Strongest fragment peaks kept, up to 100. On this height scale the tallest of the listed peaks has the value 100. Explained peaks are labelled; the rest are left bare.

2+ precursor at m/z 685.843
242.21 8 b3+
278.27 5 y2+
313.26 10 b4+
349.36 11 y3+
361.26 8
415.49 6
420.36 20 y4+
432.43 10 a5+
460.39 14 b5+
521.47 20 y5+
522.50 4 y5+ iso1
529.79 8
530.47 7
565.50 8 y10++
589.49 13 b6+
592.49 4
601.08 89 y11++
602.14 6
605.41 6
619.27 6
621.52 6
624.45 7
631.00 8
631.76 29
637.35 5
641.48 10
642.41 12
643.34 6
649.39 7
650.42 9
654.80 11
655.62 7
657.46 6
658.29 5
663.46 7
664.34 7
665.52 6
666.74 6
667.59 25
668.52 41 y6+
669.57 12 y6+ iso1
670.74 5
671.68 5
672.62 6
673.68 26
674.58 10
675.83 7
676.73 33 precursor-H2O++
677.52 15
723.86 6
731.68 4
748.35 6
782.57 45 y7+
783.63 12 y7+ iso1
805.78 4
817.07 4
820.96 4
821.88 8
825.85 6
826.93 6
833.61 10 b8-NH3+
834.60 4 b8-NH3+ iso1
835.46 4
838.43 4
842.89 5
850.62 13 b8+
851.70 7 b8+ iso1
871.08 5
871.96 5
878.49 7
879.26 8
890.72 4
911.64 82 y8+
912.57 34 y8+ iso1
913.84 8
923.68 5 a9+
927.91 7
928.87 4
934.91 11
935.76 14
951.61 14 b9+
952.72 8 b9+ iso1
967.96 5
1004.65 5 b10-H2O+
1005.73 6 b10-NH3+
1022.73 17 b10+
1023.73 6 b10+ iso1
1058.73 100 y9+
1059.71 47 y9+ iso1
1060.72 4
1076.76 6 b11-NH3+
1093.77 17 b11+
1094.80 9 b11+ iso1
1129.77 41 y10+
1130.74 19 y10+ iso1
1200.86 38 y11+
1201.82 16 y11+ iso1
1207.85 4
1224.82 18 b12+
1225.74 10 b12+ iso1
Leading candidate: AVAAFENFTAAMK (0.99)
Formula: C62H95N15O18S | Species: Selaginella moellendorffii | Observed mass: 1369.671 Da | Residues the ladder does not order: A1-V2

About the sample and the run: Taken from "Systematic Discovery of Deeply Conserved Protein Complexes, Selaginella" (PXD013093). Material from Selaginella moellendorffii was analysed. Recorded for this sample: run type: fraction series; material: green tissue; extract: native protein extract, size exclusion chromatography; fraction: SEC fraction 20. The proteins underwent trypsin digestion. Instrument | Orbitrap Fusion Lumos. Low-resolution MS/MS; allow 0.5 m/z on fragment masses.